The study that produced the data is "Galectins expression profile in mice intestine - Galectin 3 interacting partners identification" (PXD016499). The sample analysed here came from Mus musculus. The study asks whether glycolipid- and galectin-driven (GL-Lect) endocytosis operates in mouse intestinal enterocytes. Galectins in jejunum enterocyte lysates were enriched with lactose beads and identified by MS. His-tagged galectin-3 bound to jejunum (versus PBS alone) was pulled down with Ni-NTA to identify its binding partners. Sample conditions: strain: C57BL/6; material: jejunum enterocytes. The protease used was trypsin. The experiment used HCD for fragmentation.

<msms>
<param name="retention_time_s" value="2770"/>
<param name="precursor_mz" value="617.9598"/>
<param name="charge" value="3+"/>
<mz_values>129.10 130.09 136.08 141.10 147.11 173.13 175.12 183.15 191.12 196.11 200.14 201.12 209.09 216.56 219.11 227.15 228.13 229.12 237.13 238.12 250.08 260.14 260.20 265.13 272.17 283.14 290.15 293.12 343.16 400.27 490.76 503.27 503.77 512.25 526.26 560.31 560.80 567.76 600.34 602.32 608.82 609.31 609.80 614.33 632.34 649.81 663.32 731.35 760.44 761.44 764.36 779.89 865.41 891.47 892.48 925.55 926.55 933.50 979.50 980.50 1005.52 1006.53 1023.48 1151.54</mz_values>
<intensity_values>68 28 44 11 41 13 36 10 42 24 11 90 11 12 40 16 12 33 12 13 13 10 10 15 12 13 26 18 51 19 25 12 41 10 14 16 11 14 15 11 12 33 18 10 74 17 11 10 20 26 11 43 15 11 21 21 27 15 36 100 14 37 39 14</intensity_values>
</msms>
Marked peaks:
imm. Y	136.08
y1+	175.12
a2+	191.12
b2+	219.11
b3+	290.15
y9++	512.25
y4+	526.26
y10-NH3++	567.76
y11++	649.81
y5+	663.32
y12++	731.35
y6+	764.36
y7+	865.41
y9+	1023.48
y10+	1151.54
Proposed peptide: FAATYFQGTTTHSYTR [near certain]
Chemical formula: C84H118N22O26; Calculated monoisotopic mass: 1850.8588 Da; Precursor error: -0.6 ppm; Explained intensity: 22%; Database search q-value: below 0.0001; Source protein: Unconventional myosin-VIIa (Myo7a, P97479); Species: Mus musculus; Neutral mass: 1850.858 Da; Residues the ladder does not order: F1-A2, G8-T9, S13-T15
Probable second peptide in the scan: DLNMKPGMSLK/2 at m/z 617.32, with y1+ 147.11, b2+ 229.12, y2+ 260.20, b3+ 343.16, y6+ 632.34, y7+ 760.44, y9+ 1005.52